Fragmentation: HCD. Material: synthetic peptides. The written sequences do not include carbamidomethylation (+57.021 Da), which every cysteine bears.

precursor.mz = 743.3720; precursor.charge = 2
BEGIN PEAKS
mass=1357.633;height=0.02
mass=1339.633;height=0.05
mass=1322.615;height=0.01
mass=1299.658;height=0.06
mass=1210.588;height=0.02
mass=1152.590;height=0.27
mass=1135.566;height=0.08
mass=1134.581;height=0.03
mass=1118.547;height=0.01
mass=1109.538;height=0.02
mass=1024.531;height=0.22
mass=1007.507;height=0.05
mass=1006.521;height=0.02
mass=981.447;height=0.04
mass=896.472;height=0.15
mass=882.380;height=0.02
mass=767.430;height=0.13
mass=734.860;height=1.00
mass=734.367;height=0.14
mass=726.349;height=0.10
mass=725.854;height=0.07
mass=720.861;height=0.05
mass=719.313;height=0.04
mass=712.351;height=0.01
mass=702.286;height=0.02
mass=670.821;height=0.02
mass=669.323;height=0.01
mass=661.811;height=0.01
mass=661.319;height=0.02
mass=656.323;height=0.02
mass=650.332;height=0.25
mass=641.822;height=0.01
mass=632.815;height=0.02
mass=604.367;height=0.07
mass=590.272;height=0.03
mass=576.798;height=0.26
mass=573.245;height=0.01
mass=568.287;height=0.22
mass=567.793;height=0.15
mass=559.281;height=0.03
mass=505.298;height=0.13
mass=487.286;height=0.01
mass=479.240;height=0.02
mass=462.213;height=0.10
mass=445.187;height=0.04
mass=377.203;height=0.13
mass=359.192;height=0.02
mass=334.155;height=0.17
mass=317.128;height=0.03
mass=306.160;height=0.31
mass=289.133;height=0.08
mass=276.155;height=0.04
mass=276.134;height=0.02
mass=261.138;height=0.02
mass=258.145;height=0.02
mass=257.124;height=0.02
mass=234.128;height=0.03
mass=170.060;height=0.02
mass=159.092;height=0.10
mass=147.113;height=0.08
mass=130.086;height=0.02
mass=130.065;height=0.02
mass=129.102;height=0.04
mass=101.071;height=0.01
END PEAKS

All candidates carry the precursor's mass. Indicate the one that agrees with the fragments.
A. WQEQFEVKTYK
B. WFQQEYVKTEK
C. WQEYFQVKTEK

WFQQEYVKTEK, listed as B.

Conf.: 99%
Marked peaks: 147.113 = y_1; 276.155 = y_2; 377.203 = y_3; 505.298 = y_4; 604.367 = y_5; 767.430 = y_6; 896.472 = y_7; 1024.531 = y_8; 1152.590 = y_9; 576.798 = y_9++; 1299.658 = y_10; 650.332 = y_10++; 334.155 = b_2; 462.213 = b_3; 590.272 = b_4; 719.313 = b_5; 882.380 = b_6; 981.447 = b_7; 1109.538 = b_8; 1210.588 = b_9; 1339.633 = b_10; 129.102 = y_1-H2O; 130.086 = y_1-NH3; 258.145 = y_2-H2O; 359.192 = y_3-H2O; 487.286 = y_4-H2O; 1006.521 = y_8-H2O; 1007.507 = y_8-NH3; 1134.581 = y_9-H2O; 1135.566 = y_9-NH3; 567.793 = y_9-H2O++; 568.287 = y_9-NH3++; 641.822 = y_10-NH3++; 445.187 = b_3-NH3; 573.245 = b_4-NH3; 702.286 = b_5-NH3; 1322.615 = b_10-NH3; 661.319 = b_10-H2O++; 661.811 = b_10-NH3++; 306.160 = a_2; 734.367 = precursor-H2O++; 734.860 = precursor-NH3++; 257.124 = int. QQ; 276.134 = int. FQ; 101.071 = imm(Q); 159.092 = imm(W)